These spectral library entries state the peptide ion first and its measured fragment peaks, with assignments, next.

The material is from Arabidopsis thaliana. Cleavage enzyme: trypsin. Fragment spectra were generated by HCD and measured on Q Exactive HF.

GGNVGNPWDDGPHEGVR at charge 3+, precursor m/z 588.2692
84.045(19) [imm(E-H2O)]
84.082(13)
86.097(36)
87.056(100) [a2+]
100.112(6)
101.072(17)
102.056(7) [imm(E)]
110.072(15) [imm(H)]
115.050(40) [b2+]
120.081(19)
125.072(37)
127.050(13)
127.086(5)
129.102(56) [VG-CO internal]
130.066(13)
131.082(5)
136.076(8)
141.102(6)
157.098(16) [VG internal]
158.093(5) [y1-NH3+]
159.077(7)
159.092(28) [imm(W)]
167.045(5)
169.097(14)
172.072(19) [GN internal]
173.129(15)
175.120(45) [y1+]
183.114(4)
186.124(17) [NV-CO internal]
214.119(4) [NV internal]
226.118(25)
229.094(54) [b3+]
239.114(4)
256.144(43) [PW-CO internal]
266.115(5)
283.139(17)
284.139(23) [PW internal]
295.138(5)
297.154(4)
300.166(23)
302.150(5)
302.185(7)
323.135(5)
331.209(38) [y3+]
347.684(5) [y6++]
392.155(5)
399.166(8) [PWD internal]
437.174(5)
460.255(26) [y4+]
514.196(16) [PWDD internal]
575.749(20) [y10-NH3++]
576.259(4)
584.263(13) [y10++]
597.308(15) [y5+]
632.791(26) [y11++]
694.367(26) [y6+]
734.362(5) [y7-NH3+]
751.388(94) [y7+]
773.381(5)
848.410(5) [y8-H2O+]
860.423(6)
866.406(27) [y8+]
981.437(47) [y9+]
1167.512(15) [y10+]
P(correct): 0.99

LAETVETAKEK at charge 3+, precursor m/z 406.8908
86.097(100) [imm(L/I)]
89.072(6)
101.071(20)
102.056(28) [imm(E)]
110.072(9)
112.087(3)
120.081(5)
128.107(11)
129.067(7)
129.103(61) [y1-H2O+]
130.087(28) [y1-NH3+]
136.076(6)
140.070(8)
143.118(3)
147.113(26) [y1+]
155.081(8)
155.118(4)
157.134(24) [a2+]
173.092(17)
173.129(29)
175.119(6)
183.077(4)
183.113(7)
185.092(6)
185.129(8) [b2+]
195.077(5)
200.140(9)
201.087(14)
201.123(10)
203.103(5)
213.087(11)
229.118(6)
231.098(3)
240.135(10)
258.145(21) [y2-H2O+]
266.150(5)
272.172(3)
276.156(13) [y2+]
284.124(6) [AET-H2O internal]
294.155(3)
302.135(5) [AET internal]
312.158(3)
344.188(3) [y6-H2O++]
404.251(6) [y3+]
430.235(5)
475.288(7) [y4+]
516.244(3)
541.263(4)
559.291(5)
576.337(11) [y5+]
587.316(4)
615.310(10)
642.324(4)
687.366(10) [y6-H2O+]
705.379(19) [y6+]
713.394(4)
715.375(6)
743.370(17)
804.444(6) [y7+]
814.440(10)
842.446(5)
905.499(4) [y8+]
943.486(3)
971.480(3)
P(correct): 0.99